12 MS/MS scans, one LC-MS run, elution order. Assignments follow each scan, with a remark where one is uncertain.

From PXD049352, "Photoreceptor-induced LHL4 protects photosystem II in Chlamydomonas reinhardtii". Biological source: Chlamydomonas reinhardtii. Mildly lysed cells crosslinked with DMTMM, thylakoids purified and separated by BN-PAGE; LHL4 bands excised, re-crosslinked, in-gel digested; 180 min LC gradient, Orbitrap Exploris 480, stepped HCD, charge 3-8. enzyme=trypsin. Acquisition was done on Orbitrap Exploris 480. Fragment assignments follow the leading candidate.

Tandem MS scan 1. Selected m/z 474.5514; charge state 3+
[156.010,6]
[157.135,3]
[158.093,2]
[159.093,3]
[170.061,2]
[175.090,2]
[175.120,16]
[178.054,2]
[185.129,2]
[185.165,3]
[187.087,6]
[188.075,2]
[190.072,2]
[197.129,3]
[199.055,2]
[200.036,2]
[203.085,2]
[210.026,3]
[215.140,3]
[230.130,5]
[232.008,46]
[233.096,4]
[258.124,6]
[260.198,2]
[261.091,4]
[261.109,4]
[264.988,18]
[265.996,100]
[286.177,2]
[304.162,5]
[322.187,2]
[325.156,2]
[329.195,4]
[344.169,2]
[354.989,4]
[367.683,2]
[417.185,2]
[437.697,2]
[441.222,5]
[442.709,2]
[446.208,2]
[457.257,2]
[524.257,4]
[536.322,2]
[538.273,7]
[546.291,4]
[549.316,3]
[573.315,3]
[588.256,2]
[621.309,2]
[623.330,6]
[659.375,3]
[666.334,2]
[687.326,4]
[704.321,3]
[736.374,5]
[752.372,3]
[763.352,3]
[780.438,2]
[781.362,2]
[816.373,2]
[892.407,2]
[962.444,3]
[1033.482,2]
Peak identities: 175.12 = y1, 304.16 = y2, 441.22 = y3, 538.27 = y4, 666.33 = y5, 763.35 = y6, 446.21 = y7^2, 962.44 = y8, 1033.48 = y9, 258.12 = b2, 158.09 = y1-NH3, 325.16 = y5-NH3^2, 437.70 = y7-NH3^2, 230.13 = a2, 159.09 = W immonium
Possible identities:
- AWMAAQD(-18.01)QPHER (80%)

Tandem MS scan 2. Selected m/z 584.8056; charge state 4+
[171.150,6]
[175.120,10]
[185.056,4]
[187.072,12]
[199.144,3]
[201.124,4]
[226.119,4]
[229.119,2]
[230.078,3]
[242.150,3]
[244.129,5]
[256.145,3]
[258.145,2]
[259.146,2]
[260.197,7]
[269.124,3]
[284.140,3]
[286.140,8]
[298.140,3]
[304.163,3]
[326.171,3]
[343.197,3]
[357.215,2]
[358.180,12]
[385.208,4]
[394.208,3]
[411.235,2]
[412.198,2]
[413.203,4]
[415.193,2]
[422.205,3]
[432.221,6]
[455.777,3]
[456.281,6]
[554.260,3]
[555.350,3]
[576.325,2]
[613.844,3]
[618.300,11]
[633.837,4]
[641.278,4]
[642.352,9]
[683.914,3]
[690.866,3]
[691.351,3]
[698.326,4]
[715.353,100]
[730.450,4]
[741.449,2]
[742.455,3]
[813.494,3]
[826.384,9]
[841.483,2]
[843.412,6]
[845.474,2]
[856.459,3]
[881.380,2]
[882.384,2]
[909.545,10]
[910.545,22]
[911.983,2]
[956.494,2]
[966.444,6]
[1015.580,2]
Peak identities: 175.12 = y1, 304.16 = y2, 432.22 = y3, 618.30 = y4, 715.35 = y5, 358.18 = y5^2, 843.41 = y6, 422.21 = y6^2, 956.49 = y7, 269.12 = b3, 554.26 = b6, 576.33 = b11^2, 690.87 = b13^2, 415.19 = y3-NH3, 698.33 = y5-NH3, 826.38 = y6-NH3, 413.20 = y6-H2O^2, 201.12 = internal LD-CO, 226.12 = internal QP, 229.12 = internal LD, 230.08 = internal ND, 242.15 = internal IQ, 244.13 = internal N(+0.98)K, 256.15 = internal PW-CO, 284.14 = internal PW, 286.14 = internal GLD, 357.22 = internal LN(+0.98)K, 412.20 = internal QPW
Possible identities:
- GPNGLDLN(+0.98)KLKNDIQPWQER (65%)
- GPNGLDLNKLKN(+0.98)DIQPWQER (15%)
- GPN(+0.98)GLDLNKLKNDIQPWQER (10%)
The doubt is over which residue is modified.
From protein: Photosystem II CP43 reaction center protein (psbC, P10898)
Species: Chlamydomonas reinhardtii

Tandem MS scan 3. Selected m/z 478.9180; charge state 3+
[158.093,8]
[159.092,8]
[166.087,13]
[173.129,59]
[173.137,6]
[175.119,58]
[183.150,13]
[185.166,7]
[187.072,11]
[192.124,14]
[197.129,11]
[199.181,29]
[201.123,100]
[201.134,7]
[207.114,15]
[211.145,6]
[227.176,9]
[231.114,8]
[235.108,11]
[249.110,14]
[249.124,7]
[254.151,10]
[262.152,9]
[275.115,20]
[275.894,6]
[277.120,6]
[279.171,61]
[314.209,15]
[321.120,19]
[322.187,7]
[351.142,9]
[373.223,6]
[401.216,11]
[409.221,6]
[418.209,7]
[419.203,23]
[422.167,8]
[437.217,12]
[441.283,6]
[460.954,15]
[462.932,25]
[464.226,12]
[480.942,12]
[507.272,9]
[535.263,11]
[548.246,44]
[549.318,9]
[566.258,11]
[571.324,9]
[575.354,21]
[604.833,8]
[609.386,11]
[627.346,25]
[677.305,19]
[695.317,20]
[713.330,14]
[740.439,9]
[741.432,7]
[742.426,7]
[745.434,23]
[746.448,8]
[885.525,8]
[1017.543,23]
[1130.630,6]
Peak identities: none made
Possible identities: not identified

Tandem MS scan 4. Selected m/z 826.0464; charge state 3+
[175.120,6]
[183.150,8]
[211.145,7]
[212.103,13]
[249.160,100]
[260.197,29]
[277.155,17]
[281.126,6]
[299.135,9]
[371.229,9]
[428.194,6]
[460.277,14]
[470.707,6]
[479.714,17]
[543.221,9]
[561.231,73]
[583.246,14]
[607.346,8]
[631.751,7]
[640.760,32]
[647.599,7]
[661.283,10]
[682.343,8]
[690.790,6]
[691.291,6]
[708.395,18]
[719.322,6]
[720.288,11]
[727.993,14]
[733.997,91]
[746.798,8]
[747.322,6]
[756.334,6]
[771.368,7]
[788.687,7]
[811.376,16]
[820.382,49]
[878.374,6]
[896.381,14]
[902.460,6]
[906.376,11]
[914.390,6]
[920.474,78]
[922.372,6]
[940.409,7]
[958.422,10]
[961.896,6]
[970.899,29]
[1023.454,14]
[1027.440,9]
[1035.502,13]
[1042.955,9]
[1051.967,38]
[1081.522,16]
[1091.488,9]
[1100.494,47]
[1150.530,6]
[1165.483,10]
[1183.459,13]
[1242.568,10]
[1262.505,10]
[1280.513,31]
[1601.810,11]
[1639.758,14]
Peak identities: none made
Possible identities: no peptide assigned

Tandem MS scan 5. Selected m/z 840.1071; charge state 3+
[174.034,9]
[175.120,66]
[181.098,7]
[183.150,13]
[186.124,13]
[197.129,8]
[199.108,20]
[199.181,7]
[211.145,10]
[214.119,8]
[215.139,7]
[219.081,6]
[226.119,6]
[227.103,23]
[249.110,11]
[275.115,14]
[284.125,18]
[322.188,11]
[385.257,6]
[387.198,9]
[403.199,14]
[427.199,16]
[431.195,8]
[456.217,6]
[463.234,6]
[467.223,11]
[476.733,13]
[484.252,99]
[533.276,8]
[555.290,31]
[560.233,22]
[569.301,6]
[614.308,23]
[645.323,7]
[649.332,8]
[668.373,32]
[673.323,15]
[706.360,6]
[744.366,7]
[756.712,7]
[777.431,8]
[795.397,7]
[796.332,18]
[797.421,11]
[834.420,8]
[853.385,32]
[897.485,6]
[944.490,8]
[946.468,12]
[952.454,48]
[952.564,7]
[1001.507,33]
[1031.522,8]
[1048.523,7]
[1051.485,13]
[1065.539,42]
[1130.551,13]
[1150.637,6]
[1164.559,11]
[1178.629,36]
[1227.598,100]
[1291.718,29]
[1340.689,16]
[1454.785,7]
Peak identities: 175.12 = y1, 387.20 = y3, 484.25 = y4, 555.29 = y5, 668.37 = y6, 797.42 = y7, 944.49 = y8, 1001.51 = y9, 1130.55 = y10, 1227.60 = y11, 614.31 = y11^2, 1340.69 = y12, 186.12 = b2, 649.33 = b6, 706.36 = b7, 853.39 = b8, 427.20 = b8^2, 952.45 = b9, 476.73 = b9^2, 1065.54 = b10, 533.28 = b10^2, 1178.63 = b11, 1291.72 = b12, 467.22 = y4-NH3, 1048.52 = b10-NH3, 1150.64 = a11, 834.42 = precursor-NH3^3, 183.15 = internal LP-CO, 199.11 = internal PE-CO, 211.15 = internal LP, 214.12 = internal NV, 227.10 = internal PE, 284.13 = internal PEG, 431.20 = internal PEGF, 560.23 = internal PEGFE, 673.32 = internal PEGFEL
Possible identities:
- KGDLNVGM(+15.99)VLILPEGFELAPPDR, carrying a sodium ion in place of a proton (+21.982 Da) at an undetermined site (90%)
From protein: Cytochrome f (petA, P23577)
Species: Chlamydomonas reinhardtii

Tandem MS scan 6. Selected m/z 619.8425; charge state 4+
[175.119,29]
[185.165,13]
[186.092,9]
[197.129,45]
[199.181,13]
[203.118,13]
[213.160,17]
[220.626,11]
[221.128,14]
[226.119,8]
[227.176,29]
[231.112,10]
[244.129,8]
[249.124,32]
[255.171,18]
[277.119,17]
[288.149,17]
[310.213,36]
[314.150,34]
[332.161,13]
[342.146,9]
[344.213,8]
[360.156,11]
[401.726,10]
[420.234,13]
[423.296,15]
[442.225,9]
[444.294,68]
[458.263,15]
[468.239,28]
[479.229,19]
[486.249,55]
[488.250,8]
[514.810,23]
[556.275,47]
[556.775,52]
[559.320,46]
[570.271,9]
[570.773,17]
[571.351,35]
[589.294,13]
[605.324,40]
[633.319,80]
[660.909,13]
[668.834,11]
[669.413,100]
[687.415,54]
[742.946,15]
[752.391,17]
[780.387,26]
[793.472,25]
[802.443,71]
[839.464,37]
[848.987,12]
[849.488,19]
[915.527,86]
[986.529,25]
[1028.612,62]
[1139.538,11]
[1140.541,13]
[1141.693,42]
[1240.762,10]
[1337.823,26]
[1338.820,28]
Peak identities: 175.12 = y1, 444.29 = y4, 559.32 = y5, 687.42 = y6, 344.21 = y6^2, 802.44 = y7, 401.73 = y7^2, 915.53 = y8, 458.26 = y8^2, 1028.61 = y9, 514.81 = y9^2, 1141.69 = y10, 571.35 = y10^2, 1240.76 = y11, 1337.82 = y12, 669.41 = y12^2, 742.95 = y13^2, 793.47 = y14^2, 848.99 = y15^2, 288.15 = b2, 486.25 = b4, 633.32 = b5, 780.39 = b6, 1139.54 = b9, 570.27 = b9^2, 468.24 = b4-H2O, 605.32 = a5, 752.39 = a6, 185.17 = internal VL-CO, 197.13 = internal PV, 199.18 = internal LL-CO, 213.16 = internal VL, 221.13 = internal TF-CO, 227.18 = internal LL, 231.11 = internal TF-H2O, 244.13 = internal DK, 249.12 = internal TF, 310.21 = internal PVL, 342.15 = internal FE(-18.01)T-H2O, 360.16 = internal FE(-18.01)T, 423.30 = internal PVLL, 849.49 = y15^2 M+1, 1140.54 = b9 M+1, 1338.82 = y12 M+1
Possible identities:
- RMPTFFE(-18.01)TFPVLLLDKDGIVR (85%)
- RMPTFFET(-18.01)FPVLLLDKDGIVR (5%)
The doubt is over which residue is modified.
Monoisotopic mass: 2475.3348 Da
Error: +2.4 ppm
Explained intensity: 78%
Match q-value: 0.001
From protein: Photosystem II CP47 reaction center protein (psbB, P37255)
Species: Chlamydomonas reinhardtii

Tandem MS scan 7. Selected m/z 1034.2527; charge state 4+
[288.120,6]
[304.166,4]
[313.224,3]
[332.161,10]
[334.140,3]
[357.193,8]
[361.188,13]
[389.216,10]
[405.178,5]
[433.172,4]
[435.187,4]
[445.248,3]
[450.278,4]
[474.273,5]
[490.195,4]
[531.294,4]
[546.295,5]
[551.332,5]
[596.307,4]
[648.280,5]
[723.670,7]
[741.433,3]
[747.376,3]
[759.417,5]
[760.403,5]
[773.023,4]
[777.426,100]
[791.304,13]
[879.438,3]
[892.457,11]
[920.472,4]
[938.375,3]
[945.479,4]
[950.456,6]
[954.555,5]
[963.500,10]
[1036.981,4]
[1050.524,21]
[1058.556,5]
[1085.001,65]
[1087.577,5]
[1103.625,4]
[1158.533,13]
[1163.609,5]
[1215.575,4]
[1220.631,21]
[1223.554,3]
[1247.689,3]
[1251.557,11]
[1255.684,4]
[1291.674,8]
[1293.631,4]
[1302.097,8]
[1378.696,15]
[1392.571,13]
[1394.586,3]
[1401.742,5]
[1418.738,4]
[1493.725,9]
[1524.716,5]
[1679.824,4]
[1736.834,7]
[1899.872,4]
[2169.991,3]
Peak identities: 450.28 = y3, 551.33 = y4, 777.43 = y6, 389.22 = y6^2, 892.46 = y7, 963.50 = y8, 1050.52 = y9, 1163.61 = y10, 1220.63 = y11, 1291.67 = y12, 1378.70 = y13, 1493.73 = y14, 747.38 = y14^2, 1679.82 = y15, 1736.83 = y16, 1899.87 = y17, 950.46 = y17^2, 1085.00 = y20^2, 723.67 = y20^3, 1158.53 = y21^2, 1251.56 = y23^2, 1302.10 = y24^2, 361.19 = b3, 474.27 = b4, 531.29 = b5, 741.43 = b7, 1087.58 = b11, 1255.68 = b13, 1418.74 = b14, 759.42 = y6-H2O, 760.40 = y6-NH3, 945.48 = y8-H2O, 288.12 = internal TGE, 304.17 = internal LW(+3.99), 332.16 = internal PAY, 334.14 = internal GEF, 433.17 = internal PGDY, 435.19 = internal TGEF, 445.25 = internal PAYL, 490.20 = internal PGDYG, 546.30 = internal PAYLT
Possible identities:
- GLW(+3.99)LGPLSGTTPAYLTGEFPGDYGWDSAGLSADPETFKR (85%)
Monoisotopic mass: 4132.9694 Da
Error: +3.0 ppm
Explained intensity: 80%
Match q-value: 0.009
From protein: Chlorophyll a-b binding protein, chloroplastic (Lhcb3, Q9ZSJ4)
Species: Chlamydomonas reinhardtii

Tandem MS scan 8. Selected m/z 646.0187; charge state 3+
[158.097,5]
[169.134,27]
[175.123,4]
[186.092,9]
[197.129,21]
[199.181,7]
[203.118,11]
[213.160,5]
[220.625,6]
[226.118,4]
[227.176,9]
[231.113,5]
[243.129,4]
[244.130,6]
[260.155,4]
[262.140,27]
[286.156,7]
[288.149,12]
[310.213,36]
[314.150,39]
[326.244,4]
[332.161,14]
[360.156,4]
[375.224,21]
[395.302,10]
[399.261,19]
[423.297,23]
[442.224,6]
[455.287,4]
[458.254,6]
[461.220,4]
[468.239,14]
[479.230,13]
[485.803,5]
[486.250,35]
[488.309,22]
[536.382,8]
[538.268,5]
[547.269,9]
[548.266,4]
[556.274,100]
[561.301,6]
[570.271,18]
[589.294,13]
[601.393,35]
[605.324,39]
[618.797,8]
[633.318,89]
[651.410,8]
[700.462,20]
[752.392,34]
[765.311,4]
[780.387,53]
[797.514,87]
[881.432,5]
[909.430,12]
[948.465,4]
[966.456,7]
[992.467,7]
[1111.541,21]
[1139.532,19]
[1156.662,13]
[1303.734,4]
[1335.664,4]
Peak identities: 262.14 = y2, 375.22 = y3, 488.31 = y4, 601.39 = y5, 700.46 = y6, 797.51 = y7, 399.26 = y7^2, 1156.66 = y10, 1303.73 = y11, 288.15 = b2, 486.25 = b4, 633.32 = b5, 780.39 = b6, 909.43 = b7, 992.47 = b8, 1139.53 = b9, 570.27 = b9^2, 618.80 = b10^2, 1335.66 = b11, 244.13 = y2-H2O, 468.24 = b4-H2O, 260.16 = a2, 458.25 = a4, 605.32 = a5, 752.39 = a6, 881.43 = a7, 1111.54 = a9, 169.13 = internal PV-CO, 197.13 = internal PV, 199.18 = internal LL-CO, 203.12 = internal T(-18.01)F-CO, 213.16 = internal VL, 227.18 = internal LL, 231.11 = internal T(-18.01)F, 310.21 = internal PVL, 326.24 = internal VLL, 360.16 = internal FET(-18.01), 423.30 = internal PVLL, 455.29 = internal LLLD, 536.38 = internal PVLLL, 651.41 = internal PVLLLD
Possible identities:
- RMPTFFET(-18.01)FPVLLLDK (80%)
- RMPTFFE(-18.01)TFPVLLLDK (10%)
The doubt is over which residue is modified.
From protein: Photosystem II CP47 reaction center protein (psbB, P37255)
Species: Chlamydomonas reinhardtii

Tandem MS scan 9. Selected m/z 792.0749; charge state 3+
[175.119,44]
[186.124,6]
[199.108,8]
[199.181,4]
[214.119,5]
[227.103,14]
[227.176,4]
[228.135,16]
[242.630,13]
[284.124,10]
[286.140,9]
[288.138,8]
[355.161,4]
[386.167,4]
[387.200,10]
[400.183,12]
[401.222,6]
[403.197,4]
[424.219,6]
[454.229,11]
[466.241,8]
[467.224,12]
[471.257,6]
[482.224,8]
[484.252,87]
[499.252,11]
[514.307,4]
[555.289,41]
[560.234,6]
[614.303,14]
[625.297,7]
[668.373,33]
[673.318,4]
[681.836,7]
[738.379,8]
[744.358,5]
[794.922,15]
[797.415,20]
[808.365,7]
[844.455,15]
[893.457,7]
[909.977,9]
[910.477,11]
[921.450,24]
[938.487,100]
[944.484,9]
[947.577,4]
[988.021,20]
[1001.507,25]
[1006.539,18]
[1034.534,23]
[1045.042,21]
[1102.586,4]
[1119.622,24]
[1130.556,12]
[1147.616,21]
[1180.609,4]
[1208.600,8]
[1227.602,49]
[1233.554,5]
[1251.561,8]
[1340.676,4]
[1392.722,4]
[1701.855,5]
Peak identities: none made
Possible identities: no peptide assigned

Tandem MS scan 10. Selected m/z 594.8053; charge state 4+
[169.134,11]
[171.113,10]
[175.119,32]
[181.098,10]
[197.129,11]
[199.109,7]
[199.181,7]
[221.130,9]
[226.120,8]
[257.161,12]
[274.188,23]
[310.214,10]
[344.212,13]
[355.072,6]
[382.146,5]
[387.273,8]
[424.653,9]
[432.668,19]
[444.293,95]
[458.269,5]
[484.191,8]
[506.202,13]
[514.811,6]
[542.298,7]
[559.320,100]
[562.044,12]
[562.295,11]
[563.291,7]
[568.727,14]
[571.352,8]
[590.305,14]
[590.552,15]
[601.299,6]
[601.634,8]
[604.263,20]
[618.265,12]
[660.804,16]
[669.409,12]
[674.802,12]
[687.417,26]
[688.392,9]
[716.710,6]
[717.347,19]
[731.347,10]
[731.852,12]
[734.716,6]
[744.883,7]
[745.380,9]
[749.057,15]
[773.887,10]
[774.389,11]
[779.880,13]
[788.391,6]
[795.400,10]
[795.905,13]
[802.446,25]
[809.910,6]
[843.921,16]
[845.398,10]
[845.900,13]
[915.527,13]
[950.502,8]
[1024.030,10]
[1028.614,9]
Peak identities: 175.12 = y1, 274.19 = y2, 387.27 = y3, 444.29 = y4, 559.32 = y5, 687.42 = y6, 344.21 = y6^2, 802.45 = y7, 915.53 = y8, 458.27 = y8^2, 1028.61 = y9, 514.81 = y9^2, 571.35 = y10^2, 669.41 = y12^2, 950.50 = y16^2, 1024.03 = y17^2, 716.71 = y18^3, 749.06 = y19^3, 562.04 = y19^4, 257.16 = y2-NH3, 542.30 = y5-NH3, 590.31 = precursor-H2O^4, 590.55 = precursor-NH3^4, 169.13 = internal PV-CO, 171.11 = internal GI, 181.10 = internal PT-H2O, 197.13 = internal PV, 199.11 = internal PT, 310.21 = internal PVL, 562.30 = y19^4 M+1
Possible identities:
- MPTFFETFPVLLLDKDGIVR with a calcium ion in place of two protons (+37.947 Da) (unlocalised) (90%)
From protein: Photosystem II CP47 reaction center protein (psbB, P37255)
Species: Chlamydomonas reinhardtii

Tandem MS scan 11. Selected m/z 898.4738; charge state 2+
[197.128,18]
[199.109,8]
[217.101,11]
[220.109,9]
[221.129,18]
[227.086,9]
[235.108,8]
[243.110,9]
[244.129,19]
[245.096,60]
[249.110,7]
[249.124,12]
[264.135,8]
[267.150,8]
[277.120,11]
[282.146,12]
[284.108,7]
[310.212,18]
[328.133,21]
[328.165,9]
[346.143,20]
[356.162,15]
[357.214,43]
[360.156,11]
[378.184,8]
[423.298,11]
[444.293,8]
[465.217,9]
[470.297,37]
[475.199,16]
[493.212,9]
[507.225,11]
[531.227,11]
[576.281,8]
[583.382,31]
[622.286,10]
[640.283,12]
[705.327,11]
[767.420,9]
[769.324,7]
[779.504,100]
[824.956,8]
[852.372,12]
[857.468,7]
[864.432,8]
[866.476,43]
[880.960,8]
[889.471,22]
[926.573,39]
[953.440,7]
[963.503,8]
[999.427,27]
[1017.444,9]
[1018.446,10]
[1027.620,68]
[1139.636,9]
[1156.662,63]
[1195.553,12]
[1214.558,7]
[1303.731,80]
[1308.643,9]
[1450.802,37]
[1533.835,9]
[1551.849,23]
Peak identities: 244.13 = y2, 357.21 = y3, 470.30 = y4, 583.38 = y5, 779.50 = y7, 926.57 = y8, 1027.62 = y9, 1156.66 = y10, 1303.73 = y11, 1450.80 = y12, 1551.85 = y13, 824.96 = y14^2, 245.10 = b2, 346.14 = b3, 493.21 = b4, 640.28 = b5, 769.32 = b6, 1017.44 = b8, 1139.64 = y10-NH3, 1533.84 = y13-H2O, 767.42 = y13-H2O^2, 227.09 = b2-H2O, 282.15 = b3-CH4SO, 328.13 = b3-H2O, 475.20 = b4-H2O, 576.28 = b5-CH4SO, 705.33 = b6-CH4SO, 953.44 = b8-CH4SO, 999.43 = b8-H2O, 1195.55 = b10-H2O, 1308.64 = b11-H2O, 217.10 = a2, 465.22 = a4, 866.48 = precursor-CH4SO^2, 889.47 = precursor-H2O^2, 197.13 = internal PV, 199.11 = internal PT, 221.13 = internal TF-CO, 249.12 = internal TF, 277.12 = internal FE, 310.21 = internal PVL, 423.30 = internal PVLL, 622.29 = internal PTFFE, 1018.45 = b8 M+1
Possible identities:
- M(+15.99)PTFFETFPVLLLD(-18.01)K (90%)
Monoisotopic mass: 1794.9266 Da
Error: +3.6 ppm
Explained intensity: 85%
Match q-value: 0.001
From protein: Photosystem II CP47 reaction center protein (psbB, P37255)
Species: Chlamydomonas reinhardtii

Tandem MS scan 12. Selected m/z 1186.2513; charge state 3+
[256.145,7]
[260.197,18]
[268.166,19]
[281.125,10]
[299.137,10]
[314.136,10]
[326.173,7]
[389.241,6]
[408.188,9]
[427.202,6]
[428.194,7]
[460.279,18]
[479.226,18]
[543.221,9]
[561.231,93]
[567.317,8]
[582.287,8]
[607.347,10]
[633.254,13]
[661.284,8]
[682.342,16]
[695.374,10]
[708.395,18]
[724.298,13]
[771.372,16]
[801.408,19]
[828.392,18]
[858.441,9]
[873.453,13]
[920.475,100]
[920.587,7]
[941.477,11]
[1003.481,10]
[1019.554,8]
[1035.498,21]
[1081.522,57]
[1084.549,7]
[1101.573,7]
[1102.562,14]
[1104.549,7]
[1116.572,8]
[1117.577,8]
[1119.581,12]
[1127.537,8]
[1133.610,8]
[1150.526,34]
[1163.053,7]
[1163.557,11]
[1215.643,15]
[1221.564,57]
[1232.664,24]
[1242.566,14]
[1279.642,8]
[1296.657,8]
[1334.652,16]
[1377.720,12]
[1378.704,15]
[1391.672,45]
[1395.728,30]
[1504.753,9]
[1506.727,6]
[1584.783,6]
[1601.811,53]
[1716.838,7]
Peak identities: 260.20 = y2, 389.24 = y3, 460.28 = y4, 607.35 = y5, 708.40 = y6, 920.48 = y8, 1035.50 = y9, 1150.53 = y10, 1221.56 = y11, 1334.65 = y12, 1391.67 = y13, 1504.75 = y14, 1601.81 = y15, 801.41 = y15^2, 1716.84 = y16, 1081.52 = y21^2, 1163.05 = y22^2, 1119.58 = b12, 1232.66 = b13, 1395.73 = b14, 408.19 = b5-NH3, 858.44 = b10-H2O, 1101.57 = b12-H2O, 1102.56 = b12-NH3, 1215.64 = b13-NH3, 1377.72 = b14-H2O, 1378.70 = b14-NH3, 268.17 = internal GPL, 299.14 = internal PGGS, 314.14 = internal PDT, 326.17 = internal DPL, 561.23 = internal PGGSFD, 567.32 = internal PLGLAD, 661.28 = internal PDTFAE, 1163.56 = y22^2 M+1
Possible identities:
- VNGGPLGE(-18.01)GLDKLYPGGSFDPLGLADDPDTFAELK (50%)
- VNGGPLGEGLD(-18.01)KLYPGGSFDPLGLADDPDTFAELK (20%)
The doubt is over which residue is modified.